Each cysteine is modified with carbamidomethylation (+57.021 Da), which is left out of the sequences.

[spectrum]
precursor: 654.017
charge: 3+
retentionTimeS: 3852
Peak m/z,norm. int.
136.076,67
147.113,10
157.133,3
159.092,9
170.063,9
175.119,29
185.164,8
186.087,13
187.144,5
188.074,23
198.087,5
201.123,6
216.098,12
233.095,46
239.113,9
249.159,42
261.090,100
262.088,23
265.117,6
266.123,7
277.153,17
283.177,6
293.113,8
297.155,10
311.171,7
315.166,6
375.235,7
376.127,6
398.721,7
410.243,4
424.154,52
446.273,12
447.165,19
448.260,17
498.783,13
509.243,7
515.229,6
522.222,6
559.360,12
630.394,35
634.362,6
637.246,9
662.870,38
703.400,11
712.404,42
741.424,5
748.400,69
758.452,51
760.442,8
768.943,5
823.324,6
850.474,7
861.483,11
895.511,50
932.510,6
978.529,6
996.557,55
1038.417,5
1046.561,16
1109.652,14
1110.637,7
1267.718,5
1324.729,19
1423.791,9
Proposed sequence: MEYIVGGTITHQALATVR
Conf.: confident
Theoretical neutral mass: 1959.0248 Da | Explained intensity: 72% | Backbone bonds with an ion: 14 of 17 | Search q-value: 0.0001 | Source protein: Uncharacterized protein (DPMN_103554, A0A9D4K0X2) | Precursor neutral mass: 1959.029 Da | Order not shown by the fragments: M1-E2, G7-T8, T16-V17
Assignments: {"b2": 261.090, "imm Y": 136.076, "y9": 996.557, "b3": 424.154, "y7": 758.452, "y8": 895.511, "a2": 233.095, "internal YI-CO": 249.159, "y14^2+": 712.404, "y13^2+": 662.870, "y6": 630.394, "y1": 175.119, "y13": 1324.729, "y8^2+": 448.260, "internal YI": 277.153, "y10": 1109.652, "y9^2+": 498.783, "y4": 446.273, "internal GGT": 216.098, "y5": 559.360, "y14-H2O^2+": 703.400, "internal TH": 239.113, "y14": 1423.791, "internal EY": 293.113, "y3": 375.235, "internal HQ": 266.123, "y16^2+": 850.474, "internal VGGT": 315.166, "internal EY-CO": 265.117, "y12^2+": 634.362, "internal TV": 201.123, "internal GGT-H2O": 198.087, "y12": 1267.718, "y7-NH3": 741.424, "y15^2+": 768.943}

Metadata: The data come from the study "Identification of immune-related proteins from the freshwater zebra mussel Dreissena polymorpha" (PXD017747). The sample under study is from Dreissena polymorpha. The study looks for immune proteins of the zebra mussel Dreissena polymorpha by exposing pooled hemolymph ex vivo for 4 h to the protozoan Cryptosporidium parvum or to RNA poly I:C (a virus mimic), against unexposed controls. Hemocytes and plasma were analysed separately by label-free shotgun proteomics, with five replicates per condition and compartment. Protease: trypsin. The measurements were made on Q Exactive HF.